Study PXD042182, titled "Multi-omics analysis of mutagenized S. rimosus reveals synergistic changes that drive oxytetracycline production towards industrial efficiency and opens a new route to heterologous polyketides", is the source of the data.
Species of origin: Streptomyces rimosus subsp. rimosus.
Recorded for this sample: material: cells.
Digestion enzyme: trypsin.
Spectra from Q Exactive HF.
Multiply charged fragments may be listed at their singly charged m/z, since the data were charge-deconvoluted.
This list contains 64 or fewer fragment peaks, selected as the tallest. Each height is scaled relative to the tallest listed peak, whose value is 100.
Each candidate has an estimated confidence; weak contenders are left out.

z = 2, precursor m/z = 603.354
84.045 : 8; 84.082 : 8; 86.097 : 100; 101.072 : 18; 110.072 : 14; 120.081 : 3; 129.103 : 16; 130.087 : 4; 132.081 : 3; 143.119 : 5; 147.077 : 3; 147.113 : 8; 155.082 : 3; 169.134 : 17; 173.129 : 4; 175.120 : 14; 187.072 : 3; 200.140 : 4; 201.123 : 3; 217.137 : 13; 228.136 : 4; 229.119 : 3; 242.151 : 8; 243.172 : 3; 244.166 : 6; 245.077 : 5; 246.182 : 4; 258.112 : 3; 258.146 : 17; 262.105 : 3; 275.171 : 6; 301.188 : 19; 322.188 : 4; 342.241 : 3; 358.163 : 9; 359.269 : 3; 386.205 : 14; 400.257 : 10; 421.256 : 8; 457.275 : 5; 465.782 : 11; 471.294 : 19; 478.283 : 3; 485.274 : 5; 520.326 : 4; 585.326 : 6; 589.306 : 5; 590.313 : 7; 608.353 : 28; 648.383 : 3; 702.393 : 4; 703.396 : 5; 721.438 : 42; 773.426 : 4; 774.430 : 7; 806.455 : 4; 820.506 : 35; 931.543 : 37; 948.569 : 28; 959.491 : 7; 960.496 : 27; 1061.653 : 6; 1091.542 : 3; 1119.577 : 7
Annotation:
mz,ion
147.113,y1 +K
244.166,y2 +P
301.188,y3 +G
400.257,y4 +V
471.294,y5 +A
608.353,y6 +H
721.438,y7 +L
820.506,y8 +V
948.569,y9 +Q
1061.653,y10 +I
258.146,b3 +SGI
386.205,b4 +Q
485.274,b5 +V
806.455,b8 +LHA
129.103,y1-H2O
130.087,y1-NH3
931.543,y9-NH3
457.275,a5
155.082,int GP
200.140,int QV-CO
228.136,int QV
242.151,int IQ
322.188,int LHA
421.256,int VLHA
84.045,imm(Q-NH3)
84.082,imm(K-NH3)
86.097,imm(L/I)
101.072,imm(Q)
110.072,imm(H)
Match: SGIQVLHAVGPK (high, 99%)
Protein match: UDP-N-acetylglucosamine--N-acetylmuramyl-(pentapeptide) pyrophosphoryl-undecaprenol N-acetylglucosamine transferase (murG2, A0ABY3Z885) | Observed mass: 1204.693 Da